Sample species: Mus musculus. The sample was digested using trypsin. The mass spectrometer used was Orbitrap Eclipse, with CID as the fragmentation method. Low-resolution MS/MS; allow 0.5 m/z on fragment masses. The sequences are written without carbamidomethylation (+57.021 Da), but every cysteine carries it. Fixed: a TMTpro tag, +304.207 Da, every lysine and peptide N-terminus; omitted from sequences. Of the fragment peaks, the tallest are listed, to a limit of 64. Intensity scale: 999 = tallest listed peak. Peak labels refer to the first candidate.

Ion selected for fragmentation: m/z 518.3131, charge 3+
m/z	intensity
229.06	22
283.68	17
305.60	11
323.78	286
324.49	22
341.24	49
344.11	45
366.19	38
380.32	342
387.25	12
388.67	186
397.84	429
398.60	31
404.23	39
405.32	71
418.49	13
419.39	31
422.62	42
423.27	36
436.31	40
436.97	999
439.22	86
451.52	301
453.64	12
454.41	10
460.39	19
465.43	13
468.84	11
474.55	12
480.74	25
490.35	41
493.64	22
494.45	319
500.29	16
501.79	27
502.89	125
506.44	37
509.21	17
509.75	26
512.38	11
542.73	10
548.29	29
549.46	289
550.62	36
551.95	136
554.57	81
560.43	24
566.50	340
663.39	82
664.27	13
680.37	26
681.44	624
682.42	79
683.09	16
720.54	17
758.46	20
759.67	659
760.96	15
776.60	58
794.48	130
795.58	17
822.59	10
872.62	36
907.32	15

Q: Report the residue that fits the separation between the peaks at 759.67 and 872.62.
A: Difference 112.95, in line with leucine or isoleucine (L/I) (residue mass 113.08).

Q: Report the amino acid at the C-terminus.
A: Lysine, symbol K.

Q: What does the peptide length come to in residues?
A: The peptide is 8 residues long.

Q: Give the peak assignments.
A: {"y1": 451.52, "y2": 566.50, "y3": 681.44, "y4": 794.48, "y4 2+": 397.84, "y6 2+": 502.89, "b2": 549.46, "b3 2+": 323.78, "b4": 759.67, "b4 2+": 380.32, "b5": 872.62, "b5 2+": 436.97, "b6 2+": 494.45, "b7 2+": 551.95, "y3-H2O": 663.39, "y4-H2O": 776.60, "b2 isotope": 550.62, "y3-H2O isotope": 664.27, "y3 isotope": 682.42, "y4 isotope": 795.58}

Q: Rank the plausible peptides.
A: PFPIIDDK
How sure: near certain, 99%
Other contenders: none